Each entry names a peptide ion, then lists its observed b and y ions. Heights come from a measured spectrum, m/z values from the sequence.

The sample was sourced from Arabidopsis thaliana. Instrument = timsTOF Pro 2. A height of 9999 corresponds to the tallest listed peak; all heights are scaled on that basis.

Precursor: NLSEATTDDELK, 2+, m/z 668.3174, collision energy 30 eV
260.197   9999 <y(2)> | 444.209   9833 <b(4)> | 515.246   7211 <b(5)> | 619.293   8525 <y(5)> | 821.389   6967 <y(7)> | 892.426   5165 <y(8)> | 1021.468   3442 <y(9)> | 1108.500   8031 <y(10)>

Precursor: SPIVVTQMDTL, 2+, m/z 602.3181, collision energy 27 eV
233.150   1797 <y(2)> | 397.245   4531 <b(4)> | 479.217   7343 <y(4)> | 496.313   6249 <b(5)> | 597.361   9999 <b(6)> | 725.419   2968 <b(7)> | 807.392   7655 <y(7)> | 856.460   6406 <b(8)>
971.487   7734 <b(9)> | 1072.534   7187 <b(10)>

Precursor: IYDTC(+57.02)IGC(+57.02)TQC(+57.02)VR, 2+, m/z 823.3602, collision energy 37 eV
274.187   6689 <y(2)> | 392.182   8778 <b(3)> | 434.218   6401 <y(3)> | 493.229   4028 <b(4)> | 562.277   4819 <y(4)> | 653.260   6113 <b(5)> | 663.324   8344 <y(5)> | 766.344   863 <b(6)>
823.355   7983 <y(6)> | 823.365   9281 <b(7)> | 880.376   6689 <y(7)> | 993.460   6904 <y(8)> | 1153.491   9999 <y(9)> | 1212.502   3669 <b(10)> | 1532.629   5322 <y(12)>

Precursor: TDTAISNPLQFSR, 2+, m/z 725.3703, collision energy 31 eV
318.130   5034 <b(3)> | 389.167   6279 <b(4)> | 409.219   8686 <y(3)> | 502.251   5839 <b(5)> | 537.278   4670 <y(4)> | 589.283   6860 <b(6)> | 703.326   4743 <b(7)> | 747.415   9999 <y(6)>
861.458   1678 <y(7)> | 948.490   5327 <y(8)> | 1061.574   5839 <y(9)> | 1233.659   5620 <y(11)>

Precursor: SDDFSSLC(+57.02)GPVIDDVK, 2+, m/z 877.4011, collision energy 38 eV
318.093   6059 <b(3)> | 465.162   9394 <b(4)> | 476.235   5000 <y(4)> | 552.194   4772 <b(5)> | 589.319   2878 <y(5)> | 639.226   7270 <b(6)> | 688.388   6362 <y(6)> | 752.310   4167 <b(7)>
785.440   6967 <y(7)> | 842.462   5834 <y(8)> | 969.362   682 <b(9)> | 1002.492   9999 <y(9)> | 1115.577   6591 <y(10)> | 1202.609   5454 <y(11)> | 1278.567   5605 <b(12)> | 1289.641   8940 <y(12)>